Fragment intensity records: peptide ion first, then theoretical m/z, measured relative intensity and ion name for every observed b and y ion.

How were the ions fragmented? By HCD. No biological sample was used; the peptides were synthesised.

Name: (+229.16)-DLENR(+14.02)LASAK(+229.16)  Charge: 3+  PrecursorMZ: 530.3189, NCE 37
345.197=51% (b1)
376.276=35% (y1)
436.245=24% (b5(2+))
444.795=6% (y6(2+))
447.313=35% (y2)
458.281=38% (b2)
492.787=4% (b6(2+))
501.816=100% (y7(2+))
528.306=6% (b7(2+))
534.345=91% (y3)
566.338=10% (y8(2+))
571.822=6% (b8(2+))
587.324=71% (b3)
605.382=96% (y4)
607.341=8% (b9(2+))
622.880=74% (y9(2+))
701.367=26% (b4)

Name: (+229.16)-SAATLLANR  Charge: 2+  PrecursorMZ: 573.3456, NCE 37
175.119=40% (y1)
289.162=4% (y2)
317.202=17% (b1)
360.199=7% (y3)
388.239=14% (b2)
459.276=22% (b3)
473.283=8% (y4)
560.324=69% (b4)
586.367=8% (y5)
673.408=100% (b5)
687.415=12% (y6)
758.452=18% (y7)
786.492=47% (b6)
829.489=26% (y8)
857.529=22% (b7)

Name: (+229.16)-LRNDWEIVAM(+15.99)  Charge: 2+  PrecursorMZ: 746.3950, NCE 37
166.053=41% (y1)
237.090=24% (y2)
343.254=8% (b1)
449.243=1% (y4)
457.756=17% (b5(2+))
499.355=3% (b2)
522.277=100% (b6(2+))
578.819=15% (b7(2+))
613.398=2% (b3)
628.353=2% (b8(2+))
728.425=26% (b4)

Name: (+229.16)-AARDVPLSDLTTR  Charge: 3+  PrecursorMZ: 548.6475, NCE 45
175.119=62% (y1)
264.676=24% (b3(2+))
276.167=11% (y2)
301.207=20% (b1)
322.190=100% (b4(2+))
371.724=16% (b5(2+))
372.244=20% (b2)
377.214=9% (y3)
420.250=12% (b6(2+))
451.751=1% (y8(2+))
476.793=9% (b7(2+))
490.298=64% (y4)
520.309=7% (b8(2+))
528.346=2% (b3)
577.822=86% (b9(2+))
605.325=9% (y5)
634.364=3% (b10(2+))
643.372=10% (b4)
692.357=32% (y6)
735.412=2% (b12(2+))
742.441=3% (b5)
805.441=20% (y7)
902.494=38% (y8)
952.578=1% (b7)
1001.563=12% (y9)
1116.589=4% (y10)
1154.637=8% (b9)

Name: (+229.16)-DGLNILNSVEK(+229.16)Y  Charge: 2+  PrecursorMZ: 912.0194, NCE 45
345.197=100% (b1)
402.219=15% (b2)
515.303=11% (b3)
539.339=15% (y2)
629.346=42% (b4)
668.382=9% (y3)
742.430=11% (b5)
767.450=4% (y4)
854.482=5% (y5)
855.514=7% (b6)
968.525=4% (y6)
969.557=5% (b7)
1056.589=2% (b8)
1081.609=2% (y7)

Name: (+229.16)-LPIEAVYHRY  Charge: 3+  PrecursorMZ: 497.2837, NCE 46
238.124=3% (y3(2+))
338.182=7% (y2)
343.254=100% (b1)
440.307=14% (b2)
475.241=24% (y3)
553.391=22% (b3)
638.305=17% (y4)
682.434=21% (b4)
737.373=5% (y5)
753.471=4% (b5)
808.410=5% (y6)
937.453=2% (y7)